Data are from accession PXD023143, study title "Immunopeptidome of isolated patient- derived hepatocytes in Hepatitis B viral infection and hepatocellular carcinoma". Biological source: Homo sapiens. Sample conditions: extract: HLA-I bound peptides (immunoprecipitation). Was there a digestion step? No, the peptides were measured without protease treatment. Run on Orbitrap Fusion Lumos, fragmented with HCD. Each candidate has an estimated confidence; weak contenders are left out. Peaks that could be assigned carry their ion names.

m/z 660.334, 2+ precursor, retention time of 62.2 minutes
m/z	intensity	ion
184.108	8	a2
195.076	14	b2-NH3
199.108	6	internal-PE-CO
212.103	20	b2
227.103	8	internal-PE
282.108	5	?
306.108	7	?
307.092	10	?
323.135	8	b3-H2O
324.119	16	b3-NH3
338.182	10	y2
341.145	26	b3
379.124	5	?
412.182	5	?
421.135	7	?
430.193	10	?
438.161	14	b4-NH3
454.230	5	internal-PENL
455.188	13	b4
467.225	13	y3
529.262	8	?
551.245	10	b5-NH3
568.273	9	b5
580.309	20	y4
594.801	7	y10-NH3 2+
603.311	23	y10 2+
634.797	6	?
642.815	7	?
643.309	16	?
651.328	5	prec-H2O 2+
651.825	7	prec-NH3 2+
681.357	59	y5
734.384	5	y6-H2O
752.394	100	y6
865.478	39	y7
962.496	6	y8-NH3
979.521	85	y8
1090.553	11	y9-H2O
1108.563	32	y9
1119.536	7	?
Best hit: NPENLATLERY
Match confidence: 99%
Not ruled out: none
Modified residues: none; Explained intensity: 86%; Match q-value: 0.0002; Protein's organism: Homo sapiens; Order not fixed by the main ion series: R10-Y11